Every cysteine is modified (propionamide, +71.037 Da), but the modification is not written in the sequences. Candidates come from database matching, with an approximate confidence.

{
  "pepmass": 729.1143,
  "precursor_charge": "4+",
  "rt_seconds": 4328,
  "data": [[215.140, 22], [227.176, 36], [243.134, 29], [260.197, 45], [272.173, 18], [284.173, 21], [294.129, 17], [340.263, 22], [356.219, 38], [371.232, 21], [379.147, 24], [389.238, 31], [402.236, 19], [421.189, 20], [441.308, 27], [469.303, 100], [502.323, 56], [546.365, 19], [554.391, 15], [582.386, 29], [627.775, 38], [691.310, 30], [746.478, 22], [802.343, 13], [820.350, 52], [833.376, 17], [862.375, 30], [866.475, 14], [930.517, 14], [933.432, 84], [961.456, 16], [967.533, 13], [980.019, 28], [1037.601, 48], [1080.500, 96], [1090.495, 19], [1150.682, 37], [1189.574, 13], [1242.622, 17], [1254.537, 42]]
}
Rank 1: LKEEDM(ox)AM(ox)NAQQDNILYQTVTGLKK
Confidence: probable, 90%
Formula: C123H205N33O44S2
Explained intensity: 15%
Backbone bonds with an ion: 7 of 24
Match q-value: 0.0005
Source protein: Serine/threonine-protein kinase RIO1 (RIOK1, Q9BRS2)
Location: 450-474
Organism: Homo sapiens
Observed mass: 2912.428 Da
Order taken from the database: L1-E3, E4-A7, N9-I15, Y17-Q18, T19-V20, T21-K25
Fragment matches:
1037.601 y9
1150.682 y10
746.478 y7
371.232 b3
546.365 y5
833.376 b7
866.475 y15-NH3++
967.533 y17++

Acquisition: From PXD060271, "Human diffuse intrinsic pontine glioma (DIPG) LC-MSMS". The sample comes from Homo sapiens. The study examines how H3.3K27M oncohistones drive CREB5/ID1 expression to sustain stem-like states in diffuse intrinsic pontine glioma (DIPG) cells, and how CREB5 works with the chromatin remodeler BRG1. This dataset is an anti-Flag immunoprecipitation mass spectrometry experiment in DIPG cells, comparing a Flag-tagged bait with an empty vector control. Peptides were generated by digestion with trypsin. These are HCD spectra acquired on Q Exactive HF.